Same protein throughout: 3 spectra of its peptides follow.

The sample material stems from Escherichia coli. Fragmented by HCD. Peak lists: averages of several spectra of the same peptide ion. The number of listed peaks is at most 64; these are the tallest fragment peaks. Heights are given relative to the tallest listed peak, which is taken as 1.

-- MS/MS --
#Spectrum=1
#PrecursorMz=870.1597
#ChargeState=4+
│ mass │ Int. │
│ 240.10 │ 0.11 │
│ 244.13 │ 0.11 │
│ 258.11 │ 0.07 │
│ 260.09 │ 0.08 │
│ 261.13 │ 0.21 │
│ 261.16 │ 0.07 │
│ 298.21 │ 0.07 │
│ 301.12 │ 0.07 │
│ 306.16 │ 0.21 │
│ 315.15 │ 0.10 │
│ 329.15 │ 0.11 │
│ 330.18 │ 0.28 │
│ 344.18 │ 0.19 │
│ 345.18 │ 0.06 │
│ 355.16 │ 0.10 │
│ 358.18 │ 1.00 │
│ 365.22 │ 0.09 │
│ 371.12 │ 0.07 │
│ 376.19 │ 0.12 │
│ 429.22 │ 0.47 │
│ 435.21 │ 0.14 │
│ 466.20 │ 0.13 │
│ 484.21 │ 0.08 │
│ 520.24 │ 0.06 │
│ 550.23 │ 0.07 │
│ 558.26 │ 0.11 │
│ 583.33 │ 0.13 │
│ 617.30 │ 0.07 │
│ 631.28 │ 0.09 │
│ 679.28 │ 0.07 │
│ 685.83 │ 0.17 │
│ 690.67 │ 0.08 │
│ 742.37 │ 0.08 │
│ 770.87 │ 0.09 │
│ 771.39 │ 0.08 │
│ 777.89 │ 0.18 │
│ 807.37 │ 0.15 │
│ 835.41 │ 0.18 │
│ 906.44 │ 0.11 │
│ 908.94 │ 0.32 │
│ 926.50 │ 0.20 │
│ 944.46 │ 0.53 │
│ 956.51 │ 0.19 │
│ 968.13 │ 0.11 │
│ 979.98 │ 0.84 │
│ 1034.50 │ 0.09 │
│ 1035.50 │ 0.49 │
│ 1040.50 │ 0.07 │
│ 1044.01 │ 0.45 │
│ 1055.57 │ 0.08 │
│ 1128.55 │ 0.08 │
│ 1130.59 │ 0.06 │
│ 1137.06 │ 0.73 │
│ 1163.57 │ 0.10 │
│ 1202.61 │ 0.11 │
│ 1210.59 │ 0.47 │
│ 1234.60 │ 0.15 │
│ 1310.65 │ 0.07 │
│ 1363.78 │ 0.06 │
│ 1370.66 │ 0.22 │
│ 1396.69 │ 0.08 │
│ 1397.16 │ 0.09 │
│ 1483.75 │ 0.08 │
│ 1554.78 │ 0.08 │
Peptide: Q[-17.0265]FVAEQGDSLFWQAAFDALHAQQVKEDEMR
How sure: almost certain
Runners-up: none in contention
Fragment assignments:
  358.18 b3
  979.98 y17^2
  1137.06 y19^2
  944.46 y16^2
  1035.50 y18-NH3^2
  1210.59 y20^2
  429.22 b4
  1044.01 y18^2
  908.94 y15^2
  330.18 a3
  1370.66 y11
  306.16 y2
  777.89 y13^2
  835.41 y14^2
  685.83 y11^2
  807.37 y6
  435.21 y3
  558.26 b5
  240.10 int. EQ-H2O
  329.15 int. AEQ
  906.44 y7
  315.15 int. WQ
  1034.50 y8
  1483.75 y12
  742.37 y12^2
  260.09 int. GDS
  1128.55 y19-NH3^2
  1554.78 y13
  679.28 y5
  1310.65 y22^2
  261.16 int. LF
  258.11 int. EQ
  617.30 y10^2
  550.23 y4
  301.12 int. QGD

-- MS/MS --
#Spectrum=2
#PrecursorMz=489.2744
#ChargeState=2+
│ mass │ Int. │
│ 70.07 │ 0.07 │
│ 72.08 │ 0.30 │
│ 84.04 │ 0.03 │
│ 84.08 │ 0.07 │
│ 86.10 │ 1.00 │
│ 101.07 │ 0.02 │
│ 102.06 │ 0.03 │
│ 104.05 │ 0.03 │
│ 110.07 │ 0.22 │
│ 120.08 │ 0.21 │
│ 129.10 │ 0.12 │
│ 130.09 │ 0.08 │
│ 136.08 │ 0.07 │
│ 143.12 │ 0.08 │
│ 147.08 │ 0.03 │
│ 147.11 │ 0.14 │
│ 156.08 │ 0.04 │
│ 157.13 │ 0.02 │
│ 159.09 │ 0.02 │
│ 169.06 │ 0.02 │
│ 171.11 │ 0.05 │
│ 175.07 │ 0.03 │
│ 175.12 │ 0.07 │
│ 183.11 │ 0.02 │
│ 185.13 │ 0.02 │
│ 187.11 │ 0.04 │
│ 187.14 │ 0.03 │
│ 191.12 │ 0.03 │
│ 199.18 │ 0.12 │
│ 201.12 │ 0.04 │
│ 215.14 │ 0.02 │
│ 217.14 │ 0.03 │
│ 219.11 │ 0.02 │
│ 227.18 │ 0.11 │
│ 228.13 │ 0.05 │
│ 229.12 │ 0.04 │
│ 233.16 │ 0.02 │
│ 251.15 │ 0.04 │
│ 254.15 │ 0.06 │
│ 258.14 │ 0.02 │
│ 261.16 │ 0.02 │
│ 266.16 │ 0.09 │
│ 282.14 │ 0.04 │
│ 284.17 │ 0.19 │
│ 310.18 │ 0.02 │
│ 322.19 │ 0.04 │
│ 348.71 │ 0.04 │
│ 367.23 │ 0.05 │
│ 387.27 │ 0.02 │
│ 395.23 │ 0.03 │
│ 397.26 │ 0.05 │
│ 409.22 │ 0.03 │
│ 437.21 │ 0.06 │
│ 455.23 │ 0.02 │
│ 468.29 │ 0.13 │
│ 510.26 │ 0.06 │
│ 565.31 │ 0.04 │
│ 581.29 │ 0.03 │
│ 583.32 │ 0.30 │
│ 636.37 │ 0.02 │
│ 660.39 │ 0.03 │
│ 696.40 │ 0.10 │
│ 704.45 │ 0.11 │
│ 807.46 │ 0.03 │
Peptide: Q[-17.0265]GLLDALHK
How sure: almost certain
Runners-up: none in contention
Fragment assignments:
  86.10 immonium L/I
  583.32 y5
  110.07 immonium H
  284.17 y2
  147.11 y1
  468.29 y4
  129.10 y1-H2O
  199.18 int. LL-CO
  227.18 int. LL
  696.40 y6
  266.16 y2-H2O
  143.12 int. GL-CO
  130.09 y1-NH3
  84.08 immonium K-NH3
  510.26 b5
  437.21 int. DALH
  254.15 a3
  367.23 a4
  171.11 int. GL
  397.26 y3
  251.15 int. LH
  229.12 int. LD
  348.71 y6^2
  565.31 y5-H2O
  201.12 int. LD-CO
  282.14 b3
  322.19 int. ALH
  395.23 b4
  84.04 a1
  581.29 b6
  157.13 int. AL-CO
  169.06 b2
  185.13 int. AL

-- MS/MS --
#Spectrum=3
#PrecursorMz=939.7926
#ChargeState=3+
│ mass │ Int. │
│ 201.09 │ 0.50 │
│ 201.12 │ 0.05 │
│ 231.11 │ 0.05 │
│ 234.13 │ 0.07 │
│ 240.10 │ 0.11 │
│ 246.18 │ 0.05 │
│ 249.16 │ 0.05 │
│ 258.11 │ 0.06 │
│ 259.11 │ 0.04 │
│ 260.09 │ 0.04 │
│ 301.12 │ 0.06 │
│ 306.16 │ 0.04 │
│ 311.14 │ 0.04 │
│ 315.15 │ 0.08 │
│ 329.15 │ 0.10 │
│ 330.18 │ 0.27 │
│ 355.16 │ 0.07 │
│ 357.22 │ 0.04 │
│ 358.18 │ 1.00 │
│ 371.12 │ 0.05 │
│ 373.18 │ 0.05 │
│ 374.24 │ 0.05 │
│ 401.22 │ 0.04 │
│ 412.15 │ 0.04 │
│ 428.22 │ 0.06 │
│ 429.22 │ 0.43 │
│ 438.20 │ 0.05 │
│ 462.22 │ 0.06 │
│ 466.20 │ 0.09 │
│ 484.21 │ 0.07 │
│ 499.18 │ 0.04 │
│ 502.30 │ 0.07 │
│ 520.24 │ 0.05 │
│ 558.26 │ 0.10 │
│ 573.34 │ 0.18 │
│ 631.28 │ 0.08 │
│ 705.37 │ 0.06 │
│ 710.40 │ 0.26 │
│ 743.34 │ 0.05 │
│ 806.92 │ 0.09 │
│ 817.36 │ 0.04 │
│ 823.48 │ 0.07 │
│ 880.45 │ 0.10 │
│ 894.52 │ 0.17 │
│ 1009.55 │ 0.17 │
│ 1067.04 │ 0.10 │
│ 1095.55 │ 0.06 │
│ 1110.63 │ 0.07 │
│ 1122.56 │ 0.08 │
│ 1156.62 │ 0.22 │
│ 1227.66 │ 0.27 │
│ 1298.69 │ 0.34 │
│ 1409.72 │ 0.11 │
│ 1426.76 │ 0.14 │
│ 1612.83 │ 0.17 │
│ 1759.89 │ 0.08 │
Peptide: Q[-17.0265]FVAEQGDSLFWQAAFDALHAQQVK
How sure: almost certain
Runners-up: none in contention
Fragment assignments:
  358.18 b3
  201.09 int. AE
  429.22 b4
  1298.69 y12
  1227.66 y11
  330.18 a3
  710.40 y6
  1156.62 y10
  573.34 y5
  1612.83 y14
  1009.55 y9
  894.52 y8
  1426.76 y13
  1409.72 y13-NH3
  240.10 int. EQ-H2O
  558.26 b5
  329.15 int. AEQ
  880.45 y15^2
  806.92 y14^2
  315.15 int. WQ
  1759.89 y15
  823.48 y7
  502.30 y4
  258.11 int. EQ
  428.22 int. VAEQ
  462.22 int. FWQ
  705.37 y13-NH3^2
  301.12 int. QGD
  201.12 int. SL
  246.18 y2
  743.34 b7
  374.24 y3
  231.11 a2
  373.18 int. GDSL
  260.09 int. GDS
  259.11 b2
  401.22 a4
  357.22 y3-NH3
  311.14 int. AEQ-H2O

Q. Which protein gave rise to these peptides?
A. 4-alpha-glucanotransferase (malQ, P15977).

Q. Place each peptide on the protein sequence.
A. QFVAEQGDSLFWQAAFDALHAQQVK (283-307), QFVAEQGDSLFWQAAFDALHAQQVKEDEMR (283-312), QGLLDALHK (588-596).

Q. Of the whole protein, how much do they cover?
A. Coverage: 39 of 694 residues, 6%.